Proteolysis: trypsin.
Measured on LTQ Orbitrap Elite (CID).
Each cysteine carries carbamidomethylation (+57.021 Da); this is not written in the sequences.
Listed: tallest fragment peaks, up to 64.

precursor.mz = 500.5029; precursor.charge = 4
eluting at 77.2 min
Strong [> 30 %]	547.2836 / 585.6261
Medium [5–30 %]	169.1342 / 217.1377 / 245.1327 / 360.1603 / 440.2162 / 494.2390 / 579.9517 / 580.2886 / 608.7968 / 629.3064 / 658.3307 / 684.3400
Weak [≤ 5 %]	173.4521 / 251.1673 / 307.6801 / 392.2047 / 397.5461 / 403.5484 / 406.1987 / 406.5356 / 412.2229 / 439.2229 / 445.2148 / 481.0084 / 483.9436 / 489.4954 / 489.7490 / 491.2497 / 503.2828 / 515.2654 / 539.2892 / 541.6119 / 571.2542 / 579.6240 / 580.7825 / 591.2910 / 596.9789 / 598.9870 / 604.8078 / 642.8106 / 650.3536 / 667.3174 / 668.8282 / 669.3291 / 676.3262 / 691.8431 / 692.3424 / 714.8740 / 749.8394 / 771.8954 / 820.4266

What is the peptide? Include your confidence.
* IMDPNIVGNEHYDVARGV (prob. 0.90)

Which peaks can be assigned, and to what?
585.6261 y16(3+), 547.2836 y15(3+), 658.3307 y12(2+), 608.7968 y11(2+), 217.1377 a2, 629.3064 y17(3+), 245.1327 b2, 580.2886 y10(2+), 360.1603 b3, 684.3400 b6, 440.2162 internal DPNI, 571.2542 b5, 439.2229 y12(3+), 251.1673 y5(2+), 714.8740 y13(2+), 749.8394 b13(2+), 820.4266 y15(2+), 771.8954 y14(2+), 667.3174 b6-NH3, 406.5356 y11(3+) isotope, 406.1987 y11(3+)